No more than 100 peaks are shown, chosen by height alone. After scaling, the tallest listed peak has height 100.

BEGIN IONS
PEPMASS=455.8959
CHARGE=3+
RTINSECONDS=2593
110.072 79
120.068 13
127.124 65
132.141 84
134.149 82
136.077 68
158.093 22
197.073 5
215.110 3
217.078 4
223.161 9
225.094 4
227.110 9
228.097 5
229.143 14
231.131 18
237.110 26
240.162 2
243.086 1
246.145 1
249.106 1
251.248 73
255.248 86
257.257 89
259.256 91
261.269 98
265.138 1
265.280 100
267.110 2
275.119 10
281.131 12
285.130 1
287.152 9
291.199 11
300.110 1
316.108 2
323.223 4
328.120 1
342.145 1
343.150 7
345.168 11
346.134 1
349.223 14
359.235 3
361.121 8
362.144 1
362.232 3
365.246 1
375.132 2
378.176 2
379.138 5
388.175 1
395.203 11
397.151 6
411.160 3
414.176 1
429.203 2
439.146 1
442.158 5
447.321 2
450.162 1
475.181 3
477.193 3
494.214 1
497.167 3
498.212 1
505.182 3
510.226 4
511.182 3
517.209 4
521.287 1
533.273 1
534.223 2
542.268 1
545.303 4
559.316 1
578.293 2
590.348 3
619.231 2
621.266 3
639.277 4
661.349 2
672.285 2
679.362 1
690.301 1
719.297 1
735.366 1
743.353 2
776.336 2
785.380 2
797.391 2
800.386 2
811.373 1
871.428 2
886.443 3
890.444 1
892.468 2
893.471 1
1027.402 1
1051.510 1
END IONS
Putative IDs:
#1 [TMTpro]-GLDHEDYGR	95%
Modified residues: a TMTpro tag on the N-terminus
Calculated monoisotopic mass: 1364.6645 Da
Error: +1.0 ppm
Matched intensity: 34%
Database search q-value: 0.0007
Neutral mass: 1364.666 Da
Labelled peaks: 132.141 = tag reporter | 134.149 = tag reporter | 110.072 = immonium H | 136.077 = immonium Y | 127.124 = tag reporter | 158.093 = y1-NH3+ | 395.203 = y3+ | 510.226 = y4+ | 639.277 = y5+ | 362.232 = b1+ | 621.266 = y5-H2O+ | 215.110 = y2-NH3+ | 590.348 = b3+ | 776.336 = y6+ | 378.176 = y3-NH3+ | 447.321 = a2+ | 494.214 = y8-NH3++

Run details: The material is from Cricetulus griseus. Conditions of this sample: run type: fraction series; strain: CHO-K1 GS; material: cells; extract: tryptic peptides, high pH reversed-phase fraction; fraction: fraction 1. Enzyme: trypsin. Instrument = timsTOF Pro.